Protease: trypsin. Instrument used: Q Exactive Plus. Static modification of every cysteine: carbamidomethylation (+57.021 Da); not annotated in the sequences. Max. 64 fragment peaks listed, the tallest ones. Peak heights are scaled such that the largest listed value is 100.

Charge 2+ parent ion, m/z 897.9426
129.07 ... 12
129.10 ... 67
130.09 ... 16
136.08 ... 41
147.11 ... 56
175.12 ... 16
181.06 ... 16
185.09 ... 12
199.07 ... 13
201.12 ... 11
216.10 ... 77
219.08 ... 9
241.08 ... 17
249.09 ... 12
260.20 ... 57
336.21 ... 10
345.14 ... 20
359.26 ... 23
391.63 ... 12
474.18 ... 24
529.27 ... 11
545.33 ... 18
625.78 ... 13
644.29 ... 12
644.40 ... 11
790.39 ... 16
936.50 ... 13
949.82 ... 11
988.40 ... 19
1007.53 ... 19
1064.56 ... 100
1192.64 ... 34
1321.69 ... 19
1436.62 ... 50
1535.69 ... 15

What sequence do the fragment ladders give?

Taking the precursor at m/z 897.9426 with its charge of 2+, we get a neutral mass of 1793.871 Da.

Here is the y series, read from the C-terminus and starting from water plus a proton (19.018):
y1 147.11: +128.09 = K
y2 260.20: +113.09 = L/I
y3 359.26: +99.06 = V
y ion 545.33: +186.07 = tentatively W, or A + D, or E + G, order unknown
y ion 644.40: +99.07 = V
y ion 936.50: +292.10 = tentatively E + Y, order unknown
y ion 1007.53: +71.03 = A
y ion 1064.56: +57.03 = G
y ion 1192.64: +128.08 = K
y ion 1321.69: +129.05 = E
Intact peptide (MH+) less the final y ion: 473.19 = a stretch that the mass alone does not identify

b series from the N-terminal end, starting value H+ (1.007):
b2 216.10: +215.09 = tentatively N + T, or Q + S, order unknown
b3 345.14: +129.04 = E
b4 474.18: +129.04 = E
b ion 988.40: +514.22 = a stretch that the mass alone does not identify

Across the two ladders, b 988.40 to the complement of y 936.50: 129.01 = E
Across the two ladders, b 988.40 to the complement of y 644.40: 163.09 = Y

Reading, N- to C-terminus: [215.09]EEEKGAEYV[186.07]VLK (unresolved stretches are given as masses). L stands for leucine or isoleucine, which have the same mass.

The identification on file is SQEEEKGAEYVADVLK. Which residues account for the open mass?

The gap of 215.09 is SQ, calculated 215.091.
The gap of 186.07 is AD, calculated 186.064.
Its calculated mass is 1793.868 Da, and the precursor gives 1793.871.

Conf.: almost certain, 99%
Fragment assignments: y1 at 147.11, y2 at 260.20, y3 at 359.26, y5 at 545.33, y6 at 644.40, y8 at 936.50, y9 at 1007.53, y10 at 1064.56, y11 at 1192.64, y12 at 1321.69, y14++ at 790.39, b2 at 216.10, b3 at 345.14, b4 at 474.18, b9 at 988.40, b11++ at 625.78, b13 at 1436.62, b14 at 1535.69, y1-H2O at 129.10, y1-NH3 at 130.09, b2-NH3 at 199.07, GA internal at 129.07, imm Y at 136.08